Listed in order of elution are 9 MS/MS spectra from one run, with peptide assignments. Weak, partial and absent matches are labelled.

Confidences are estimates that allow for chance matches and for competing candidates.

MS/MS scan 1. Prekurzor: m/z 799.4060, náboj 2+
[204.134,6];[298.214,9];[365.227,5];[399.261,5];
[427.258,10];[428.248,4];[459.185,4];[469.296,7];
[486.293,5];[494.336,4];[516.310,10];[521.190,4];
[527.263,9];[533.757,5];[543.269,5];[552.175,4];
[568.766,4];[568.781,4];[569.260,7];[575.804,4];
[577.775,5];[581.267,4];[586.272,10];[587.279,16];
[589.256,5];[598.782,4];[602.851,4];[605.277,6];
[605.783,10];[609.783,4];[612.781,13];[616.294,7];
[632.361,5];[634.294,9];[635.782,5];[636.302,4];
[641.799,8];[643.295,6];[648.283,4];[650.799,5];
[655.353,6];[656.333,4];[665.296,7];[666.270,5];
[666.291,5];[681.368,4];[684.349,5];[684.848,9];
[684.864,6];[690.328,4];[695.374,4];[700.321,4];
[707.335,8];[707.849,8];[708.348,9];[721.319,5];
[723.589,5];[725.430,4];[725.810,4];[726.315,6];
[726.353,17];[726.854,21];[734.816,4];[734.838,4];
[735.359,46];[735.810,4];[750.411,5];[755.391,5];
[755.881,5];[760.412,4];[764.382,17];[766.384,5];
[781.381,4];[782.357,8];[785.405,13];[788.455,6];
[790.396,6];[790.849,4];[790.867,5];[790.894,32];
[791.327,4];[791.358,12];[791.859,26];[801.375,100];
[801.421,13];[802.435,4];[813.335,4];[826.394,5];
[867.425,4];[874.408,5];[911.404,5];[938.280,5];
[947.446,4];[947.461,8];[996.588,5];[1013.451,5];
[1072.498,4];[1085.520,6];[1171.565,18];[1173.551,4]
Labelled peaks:
790.89  precursor-NH3(2+)
726.85  b12(2+)+i
1171.57  y9
726.35  b12(2+)
427.26  b4
586.27  y9(2+)
298.21  b3
947.46  y7
641.80  y10-H2O(2+)
707.34  y11(2+)
790.40  precursor-H2O(2+)
655.35  y5
204.13  y2
605.28  b10(2+)
766.38  y6-H2O
533.76  y8-H2O(2+)
650.80  y10(2+)
399.26  a4
577.78  y9-NH3(2+)
581.27  int. EEHK(+57.02)
1072.50  b9
Ranking: {"ALLESHYEEHK(+57.02)GK": "uncertain, 50%", "ALLESHYEEH(+57.02)KGK": "outside chance, 10%", "AILESHYEEH(+57.02)KGK": "outside chance, 10%"}

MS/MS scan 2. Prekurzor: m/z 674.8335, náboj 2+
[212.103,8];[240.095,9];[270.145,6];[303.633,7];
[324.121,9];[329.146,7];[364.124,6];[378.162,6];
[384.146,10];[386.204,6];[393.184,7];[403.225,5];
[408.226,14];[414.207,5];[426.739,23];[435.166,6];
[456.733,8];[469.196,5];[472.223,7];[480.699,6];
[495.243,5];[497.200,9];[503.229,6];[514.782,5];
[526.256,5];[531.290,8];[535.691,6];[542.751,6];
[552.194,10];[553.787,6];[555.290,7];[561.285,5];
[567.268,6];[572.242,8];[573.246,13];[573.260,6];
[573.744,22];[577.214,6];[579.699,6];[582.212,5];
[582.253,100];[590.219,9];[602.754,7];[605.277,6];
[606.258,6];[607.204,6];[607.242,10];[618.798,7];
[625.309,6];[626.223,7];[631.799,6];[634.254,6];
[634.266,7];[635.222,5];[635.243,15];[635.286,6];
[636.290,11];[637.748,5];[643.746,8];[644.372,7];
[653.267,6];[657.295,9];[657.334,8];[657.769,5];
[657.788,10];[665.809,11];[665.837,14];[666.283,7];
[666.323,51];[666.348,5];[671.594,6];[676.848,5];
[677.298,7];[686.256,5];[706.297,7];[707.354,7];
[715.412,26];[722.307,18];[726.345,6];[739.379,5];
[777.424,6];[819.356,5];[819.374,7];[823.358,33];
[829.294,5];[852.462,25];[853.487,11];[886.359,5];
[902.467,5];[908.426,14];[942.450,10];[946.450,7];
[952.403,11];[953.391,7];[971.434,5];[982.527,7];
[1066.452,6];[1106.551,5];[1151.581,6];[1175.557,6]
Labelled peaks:
666.32  precursor-NH3(2+)
715.41  y6
852.46  y7
426.74  y7(2+)
665.84  precursor-H2O(2+)
497.20  b4
240.10  b2
212.10  a2
531.29  y4
555.29  y9(2+)
946.45  b8
644.37  y5
386.20  y3-NH3
634.25  b5
403.23  y3
Ranking: {"QE(-18.01)QEHALQVER": "favoured, 80%", "QEQE(-18.01)HALQVER": "outside chance, 10%"}
Positional isomers that this scan does not fully resolve.

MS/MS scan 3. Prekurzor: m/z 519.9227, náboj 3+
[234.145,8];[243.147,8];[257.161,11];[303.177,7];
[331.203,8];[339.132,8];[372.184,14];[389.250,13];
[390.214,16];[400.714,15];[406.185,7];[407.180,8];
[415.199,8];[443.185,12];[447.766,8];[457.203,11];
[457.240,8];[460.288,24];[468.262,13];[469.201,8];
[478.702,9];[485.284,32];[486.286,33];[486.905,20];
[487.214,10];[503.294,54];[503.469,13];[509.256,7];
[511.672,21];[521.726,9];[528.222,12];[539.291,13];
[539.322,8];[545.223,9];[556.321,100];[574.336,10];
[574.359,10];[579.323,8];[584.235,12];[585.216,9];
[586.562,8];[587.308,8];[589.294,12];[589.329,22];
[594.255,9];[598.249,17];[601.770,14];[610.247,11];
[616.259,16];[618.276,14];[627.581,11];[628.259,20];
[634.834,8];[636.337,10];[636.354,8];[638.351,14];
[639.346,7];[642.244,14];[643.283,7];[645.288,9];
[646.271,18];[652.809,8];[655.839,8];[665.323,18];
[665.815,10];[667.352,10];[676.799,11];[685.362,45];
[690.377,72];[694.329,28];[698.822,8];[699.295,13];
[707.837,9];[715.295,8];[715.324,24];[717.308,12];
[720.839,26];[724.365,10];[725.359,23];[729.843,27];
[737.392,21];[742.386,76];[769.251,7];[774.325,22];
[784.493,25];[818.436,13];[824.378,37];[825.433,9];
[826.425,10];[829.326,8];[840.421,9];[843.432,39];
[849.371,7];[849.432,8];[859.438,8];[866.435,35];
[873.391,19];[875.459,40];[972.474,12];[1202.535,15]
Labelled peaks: nothing assigned
Ranking: no confident match

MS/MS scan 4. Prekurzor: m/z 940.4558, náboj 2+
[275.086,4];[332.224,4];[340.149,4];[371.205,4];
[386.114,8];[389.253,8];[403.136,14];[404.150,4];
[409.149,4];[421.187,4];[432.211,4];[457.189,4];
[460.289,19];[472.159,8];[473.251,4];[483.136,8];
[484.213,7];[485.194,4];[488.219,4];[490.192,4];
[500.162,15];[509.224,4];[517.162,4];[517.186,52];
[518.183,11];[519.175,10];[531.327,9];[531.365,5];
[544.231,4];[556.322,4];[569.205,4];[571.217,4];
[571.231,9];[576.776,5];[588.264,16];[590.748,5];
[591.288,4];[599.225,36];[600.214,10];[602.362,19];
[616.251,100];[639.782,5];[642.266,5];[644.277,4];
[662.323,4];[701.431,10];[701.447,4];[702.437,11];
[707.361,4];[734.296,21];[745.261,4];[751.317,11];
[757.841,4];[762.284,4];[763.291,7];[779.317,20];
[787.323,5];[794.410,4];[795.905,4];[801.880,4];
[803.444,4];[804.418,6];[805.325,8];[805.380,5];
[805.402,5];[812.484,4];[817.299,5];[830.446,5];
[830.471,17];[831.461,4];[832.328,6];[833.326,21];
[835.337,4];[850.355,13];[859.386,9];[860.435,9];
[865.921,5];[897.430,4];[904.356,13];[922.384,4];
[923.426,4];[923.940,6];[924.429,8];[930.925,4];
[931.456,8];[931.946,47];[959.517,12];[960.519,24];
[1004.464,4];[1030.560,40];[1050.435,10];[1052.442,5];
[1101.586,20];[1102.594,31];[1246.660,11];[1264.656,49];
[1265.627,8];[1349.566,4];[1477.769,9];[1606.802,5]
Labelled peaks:
616.25  b5
517.19  b4
1264.66  y12
931.95  precursor-NH3(2+)
1030.56  y10
599.23  b5-NH3
833.33  b7-NH3
779.32  b6
1101.59  y11
602.36  y6
460.29  y4
830.47  y8
500.16  b4-NH3
403.14  b3
904.36  b8-NH3
850.36  b7
959.52  y9
751.32  a6
1246.66  y12-H2O
1050.44  b9
701.43  y7
860.44  y16(2+)
531.33  y5
1477.77  y14
389.25  y3
386.11  b3-NH3
931.46  precursor-H2O(2+)
832.33  b7-H2O
275.09  b2
794.41  y15-H2O(2+)
1349.57  b12
332.22  y2
762.28  b6-NH3
Ranking: {"C(+57.02)NQNVYAAEEVAAAGK(+57.02)K": "favoured, 70%", "C(+57.02)NQNVYAAEEVAAAGKK(+57.02)": "outside chance, 5%"}
Positional isomers that this scan does not fully resolve.

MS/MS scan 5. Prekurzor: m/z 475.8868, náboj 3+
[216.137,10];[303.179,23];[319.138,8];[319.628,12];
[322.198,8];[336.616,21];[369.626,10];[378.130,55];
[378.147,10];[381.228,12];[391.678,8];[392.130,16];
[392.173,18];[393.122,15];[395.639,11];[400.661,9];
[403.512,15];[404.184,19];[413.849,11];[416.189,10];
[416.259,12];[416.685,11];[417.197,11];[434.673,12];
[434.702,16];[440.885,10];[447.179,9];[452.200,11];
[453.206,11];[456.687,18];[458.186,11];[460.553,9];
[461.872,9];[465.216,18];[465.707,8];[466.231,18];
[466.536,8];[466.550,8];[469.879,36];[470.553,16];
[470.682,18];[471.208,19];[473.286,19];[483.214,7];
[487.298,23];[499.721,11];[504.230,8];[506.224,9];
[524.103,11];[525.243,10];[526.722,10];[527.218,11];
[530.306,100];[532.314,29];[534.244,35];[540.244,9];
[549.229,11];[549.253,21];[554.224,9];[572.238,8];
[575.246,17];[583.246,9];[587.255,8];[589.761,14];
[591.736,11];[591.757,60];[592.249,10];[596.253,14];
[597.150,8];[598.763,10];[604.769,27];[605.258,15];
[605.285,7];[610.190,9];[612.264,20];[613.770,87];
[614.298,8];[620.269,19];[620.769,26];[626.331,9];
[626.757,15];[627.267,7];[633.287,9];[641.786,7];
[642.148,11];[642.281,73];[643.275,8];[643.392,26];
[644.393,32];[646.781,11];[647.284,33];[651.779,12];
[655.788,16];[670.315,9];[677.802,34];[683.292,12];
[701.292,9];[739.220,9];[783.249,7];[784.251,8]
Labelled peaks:
530.31  y5
642.28  y12(2+)
591.76  y11(2+)
469.88  precursor-H2O(3+)
534.24  y10(2+)
677.80  y13(2+)
643.39  y6
303.18  y2
473.29  y4
416.26  y3
525.24  y10-H2O(2+)
216.14  a3
583.25  y11-NH3(2+)
633.29  y12-H2O(2+)
322.20  y6(2+)
783.25  b8
Ranking: {"AATDAEGEIGGLQR with a potassium ion in place of a proton (+37.956 Da); the site is not settled": "probable, 90%"}

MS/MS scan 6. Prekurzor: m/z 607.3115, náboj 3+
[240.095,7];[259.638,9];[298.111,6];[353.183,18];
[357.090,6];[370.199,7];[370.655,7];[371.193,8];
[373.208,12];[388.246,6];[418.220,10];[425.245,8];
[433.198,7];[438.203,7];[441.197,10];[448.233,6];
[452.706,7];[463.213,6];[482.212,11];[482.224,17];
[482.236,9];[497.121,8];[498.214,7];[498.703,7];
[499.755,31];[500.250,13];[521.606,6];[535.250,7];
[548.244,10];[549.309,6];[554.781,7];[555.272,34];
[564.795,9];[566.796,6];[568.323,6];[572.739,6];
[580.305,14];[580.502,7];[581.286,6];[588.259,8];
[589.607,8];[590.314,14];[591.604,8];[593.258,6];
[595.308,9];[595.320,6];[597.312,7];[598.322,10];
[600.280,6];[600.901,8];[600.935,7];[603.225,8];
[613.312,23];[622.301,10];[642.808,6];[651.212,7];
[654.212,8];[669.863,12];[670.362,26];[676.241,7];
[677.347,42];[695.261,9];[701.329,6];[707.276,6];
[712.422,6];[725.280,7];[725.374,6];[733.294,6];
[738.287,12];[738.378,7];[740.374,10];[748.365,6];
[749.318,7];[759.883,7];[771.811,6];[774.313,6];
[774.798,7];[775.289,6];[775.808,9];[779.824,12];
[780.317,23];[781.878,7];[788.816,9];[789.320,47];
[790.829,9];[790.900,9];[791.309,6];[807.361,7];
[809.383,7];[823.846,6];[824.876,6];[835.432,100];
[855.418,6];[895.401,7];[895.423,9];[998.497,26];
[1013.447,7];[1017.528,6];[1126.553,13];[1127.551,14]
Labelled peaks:
835.43  y7
677.35  b6-NH3
555.27  y9-NH3(2+)
499.76  y8(2+)
998.50  y8
613.31  y10(2+)
353.18  b3-H2O
482.22  b4
1127.55  y9+i
1126.55  y9
373.21  y3
669.86  y11(2+)
418.22  y7(2+)
595.31  b5
371.19  b3
738.38  y6
554.78  y9-H2O(2+)
725.37  y12(2+)
Ranking: {"ELQE(-18.01)LVQYPVEHPEK": "probable, 85%"}

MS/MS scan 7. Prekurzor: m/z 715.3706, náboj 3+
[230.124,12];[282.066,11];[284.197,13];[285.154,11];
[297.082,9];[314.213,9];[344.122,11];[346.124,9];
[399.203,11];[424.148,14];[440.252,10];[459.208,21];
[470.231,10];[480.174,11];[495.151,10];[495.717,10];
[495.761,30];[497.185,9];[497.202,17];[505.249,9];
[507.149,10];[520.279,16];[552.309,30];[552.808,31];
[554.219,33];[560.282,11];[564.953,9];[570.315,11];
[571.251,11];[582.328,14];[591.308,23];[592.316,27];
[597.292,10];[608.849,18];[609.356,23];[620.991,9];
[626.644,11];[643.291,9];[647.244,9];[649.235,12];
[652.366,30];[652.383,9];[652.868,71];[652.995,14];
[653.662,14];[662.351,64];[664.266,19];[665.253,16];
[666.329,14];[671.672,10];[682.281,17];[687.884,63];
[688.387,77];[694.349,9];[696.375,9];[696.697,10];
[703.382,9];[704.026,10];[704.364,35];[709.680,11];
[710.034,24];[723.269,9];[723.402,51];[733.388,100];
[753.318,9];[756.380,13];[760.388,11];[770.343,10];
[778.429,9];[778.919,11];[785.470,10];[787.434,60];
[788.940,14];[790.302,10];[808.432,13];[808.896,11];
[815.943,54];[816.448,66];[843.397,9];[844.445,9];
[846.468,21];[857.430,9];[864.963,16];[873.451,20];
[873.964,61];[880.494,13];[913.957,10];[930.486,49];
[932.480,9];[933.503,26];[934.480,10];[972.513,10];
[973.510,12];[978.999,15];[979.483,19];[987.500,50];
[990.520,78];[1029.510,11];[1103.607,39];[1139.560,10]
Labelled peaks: nothing assigned
Ranking: no reliable match

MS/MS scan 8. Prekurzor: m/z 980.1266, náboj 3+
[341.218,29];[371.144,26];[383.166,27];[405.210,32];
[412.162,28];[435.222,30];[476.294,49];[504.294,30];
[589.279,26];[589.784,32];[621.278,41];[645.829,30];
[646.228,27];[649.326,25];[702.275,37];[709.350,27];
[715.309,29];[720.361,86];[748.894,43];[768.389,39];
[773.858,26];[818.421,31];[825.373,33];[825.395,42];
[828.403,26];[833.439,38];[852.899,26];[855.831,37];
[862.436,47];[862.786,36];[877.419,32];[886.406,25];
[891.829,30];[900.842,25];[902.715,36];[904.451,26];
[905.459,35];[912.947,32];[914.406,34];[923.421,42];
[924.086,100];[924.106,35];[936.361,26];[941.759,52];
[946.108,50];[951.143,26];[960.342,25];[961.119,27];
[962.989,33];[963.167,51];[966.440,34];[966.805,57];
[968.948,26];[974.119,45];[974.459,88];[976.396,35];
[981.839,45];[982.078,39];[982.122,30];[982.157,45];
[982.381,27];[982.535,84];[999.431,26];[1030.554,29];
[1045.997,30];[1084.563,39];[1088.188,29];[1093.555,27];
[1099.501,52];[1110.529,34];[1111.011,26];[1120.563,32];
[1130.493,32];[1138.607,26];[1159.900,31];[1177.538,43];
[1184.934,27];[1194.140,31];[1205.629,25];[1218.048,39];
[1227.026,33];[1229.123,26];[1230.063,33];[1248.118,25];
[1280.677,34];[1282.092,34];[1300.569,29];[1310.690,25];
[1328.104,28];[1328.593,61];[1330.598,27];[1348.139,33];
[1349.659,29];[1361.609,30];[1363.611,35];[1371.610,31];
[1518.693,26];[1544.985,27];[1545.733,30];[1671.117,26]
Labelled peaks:
974.46  precursor-NH3(3+)
720.36  b7
1099.50  b10
974.12  precursor-H2O(3+)
1177.54  y11
923.42  y25(3+)
1218.05  y22(2+)
1230.06  b23(2+)
589.78  y11(2+)+i
645.83  y12(2+)
341.22  b4
1328.10  y24(2+)
961.12  y26(3+)
904.45  y8
589.28  y11(2+)
Ranking: {"GILGYTDEEVVSTDFIGDTHSSIFDAK with a sodium ion in place of a proton (+21.982 Da); the site is not settled": "uncertain, 40%"}

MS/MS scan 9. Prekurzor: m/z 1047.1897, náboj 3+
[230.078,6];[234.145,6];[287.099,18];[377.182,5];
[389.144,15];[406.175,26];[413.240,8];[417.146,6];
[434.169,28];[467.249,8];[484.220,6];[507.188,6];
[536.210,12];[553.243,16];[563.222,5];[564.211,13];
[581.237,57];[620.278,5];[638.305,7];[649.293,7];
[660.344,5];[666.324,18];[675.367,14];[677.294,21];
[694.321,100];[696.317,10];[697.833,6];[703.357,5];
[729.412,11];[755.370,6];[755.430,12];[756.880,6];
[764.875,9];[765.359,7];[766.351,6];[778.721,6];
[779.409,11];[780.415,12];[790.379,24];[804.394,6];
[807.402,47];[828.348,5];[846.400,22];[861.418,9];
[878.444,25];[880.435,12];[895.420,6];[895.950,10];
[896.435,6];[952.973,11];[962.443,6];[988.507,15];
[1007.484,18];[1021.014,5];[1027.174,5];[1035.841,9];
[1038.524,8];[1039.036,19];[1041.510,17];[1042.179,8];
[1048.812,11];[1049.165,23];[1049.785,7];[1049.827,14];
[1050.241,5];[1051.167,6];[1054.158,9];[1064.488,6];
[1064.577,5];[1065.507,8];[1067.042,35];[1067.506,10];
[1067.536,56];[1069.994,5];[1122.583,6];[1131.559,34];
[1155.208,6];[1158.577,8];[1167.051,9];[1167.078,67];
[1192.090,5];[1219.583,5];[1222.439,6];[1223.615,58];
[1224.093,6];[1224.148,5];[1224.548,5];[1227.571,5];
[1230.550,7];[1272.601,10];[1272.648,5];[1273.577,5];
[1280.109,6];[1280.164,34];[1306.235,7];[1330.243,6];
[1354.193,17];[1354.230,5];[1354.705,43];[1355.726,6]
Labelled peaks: nothing assigned
Ranking: none found

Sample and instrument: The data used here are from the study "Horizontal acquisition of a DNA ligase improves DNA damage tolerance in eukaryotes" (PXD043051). Sample organism: Adineta vaga. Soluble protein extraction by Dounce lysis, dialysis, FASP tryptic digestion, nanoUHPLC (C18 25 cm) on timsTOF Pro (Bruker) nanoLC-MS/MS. Recorded for this sample: material: whole animal soluble protein extract. The proteins underwent trypsin digestion. Acquisition instrument: timsTOF Pro.